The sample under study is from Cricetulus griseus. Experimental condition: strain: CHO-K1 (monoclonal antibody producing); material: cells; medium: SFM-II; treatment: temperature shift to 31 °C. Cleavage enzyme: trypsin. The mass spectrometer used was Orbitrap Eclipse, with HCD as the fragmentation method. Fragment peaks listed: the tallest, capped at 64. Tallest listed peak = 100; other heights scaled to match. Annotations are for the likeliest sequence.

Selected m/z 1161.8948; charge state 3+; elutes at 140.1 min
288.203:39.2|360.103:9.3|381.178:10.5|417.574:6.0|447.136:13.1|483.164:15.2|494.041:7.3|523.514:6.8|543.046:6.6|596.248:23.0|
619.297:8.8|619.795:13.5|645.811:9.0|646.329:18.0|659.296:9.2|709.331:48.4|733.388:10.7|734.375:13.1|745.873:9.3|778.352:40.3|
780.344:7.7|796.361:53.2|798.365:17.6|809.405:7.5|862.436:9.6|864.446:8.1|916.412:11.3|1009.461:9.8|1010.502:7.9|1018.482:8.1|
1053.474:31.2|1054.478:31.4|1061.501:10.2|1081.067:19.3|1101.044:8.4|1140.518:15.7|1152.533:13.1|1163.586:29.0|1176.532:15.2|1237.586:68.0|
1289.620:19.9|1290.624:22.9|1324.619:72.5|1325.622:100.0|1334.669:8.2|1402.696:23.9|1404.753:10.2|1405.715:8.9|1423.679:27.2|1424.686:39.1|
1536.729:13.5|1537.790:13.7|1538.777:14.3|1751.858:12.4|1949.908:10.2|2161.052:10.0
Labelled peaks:
- 288.20: y2 +LR
- 733.39: y7
- 862.44: y8 +E
- 1140.52: y10 +MF
- 1237.59: y11 +P
- 619.30: y11^2
- 1324.62: y12 +S
- 1423.68: y13 +V
- 483.16: b4
- 596.25: b5 +I
- 709.33: b6 +L
- 796.36: b7 +S
- 1061.50: b10 +PPA
- 1176.53: b11 +D
- 1289.62: b12 +L
- 1402.70: b13 +L
- 809.41: y15-H2O^2
- 778.35: b7-H2O
- 360.10: internal-DED
- 381.18: internal-PPAD
- 447.14: internal-SDED
- 1290.62: b12 isotope
- 1325.62: y12 isotope
- 1424.69: y13 isotope
Best hit: (ac)-MDHGILSPPADLLSDEDVLVSPMFESTAADLR
Certainty: 90%
Precursor error: +1.2 ppm | Matched intensity: 64% | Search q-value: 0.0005 | Protein: Kinesin-like protein (Kif20a, A0A8C2LR41) | Protein positions: 1-32 | Organism: Cricetulus griseus | Order taken from the database: M1-G4, P8-A10, S14-L19, M23-F24, S26-D30, L31-R32